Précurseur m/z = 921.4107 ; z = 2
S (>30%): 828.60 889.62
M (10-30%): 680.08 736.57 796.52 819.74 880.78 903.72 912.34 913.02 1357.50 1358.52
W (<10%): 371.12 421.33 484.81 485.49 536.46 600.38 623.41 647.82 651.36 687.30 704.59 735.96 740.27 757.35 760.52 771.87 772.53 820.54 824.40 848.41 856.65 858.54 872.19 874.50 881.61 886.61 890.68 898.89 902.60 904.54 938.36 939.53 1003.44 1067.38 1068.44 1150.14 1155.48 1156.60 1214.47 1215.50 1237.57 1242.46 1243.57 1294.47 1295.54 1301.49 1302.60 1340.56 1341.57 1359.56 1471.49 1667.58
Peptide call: ADIAIGSFENHSDYM(+15.99)R
Reliability: 0.99
Not ruled out: none
Formula: C78H116N22O28S | Calculated mass: 1840.8050 Da | Precursor error: +1.0 ppm | Matched intensity: 45% | Backbone bonds with an ion: 12 of 15 | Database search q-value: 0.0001 | Precursor neutral mass: 1840.807 Da
Peak identities:
* 687.30 = y5
* 824.40 = y6
* 938.36 = y7
* 1067.38 = y8
* 1214.47 = y9
* 1301.49 = y10
* 1358.52 = y11
* 680.08 = y11^2
* 1471.49 = y12
* 736.57 = y12^2
* 771.87 = y13^2
* 828.60 = y14^2
* 371.12 = b4
* 1155.48 = b11
* 1242.46 = b12
* 1357.50 = b13
* 757.35 = b8-H2O
* 912.34 = precursor-H2O^2
* 939.53 = y7 isotope
* 1068.44 = y8 isotope
* 1156.60 = b11 isotope
* 1215.50 = y9 isotope
* 1243.57 = b12 isotope
* 1302.60 = y10 isotope
* 1359.56 = y11 isotope

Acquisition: Species in the dataset: Bathymodiolus thermophilus and Bathymodiolus azoricus. The sample: material: gill tissue. The protein sample was treated with trypsin for digestion. Expect fragment mass errors of up to 0.5 m/z.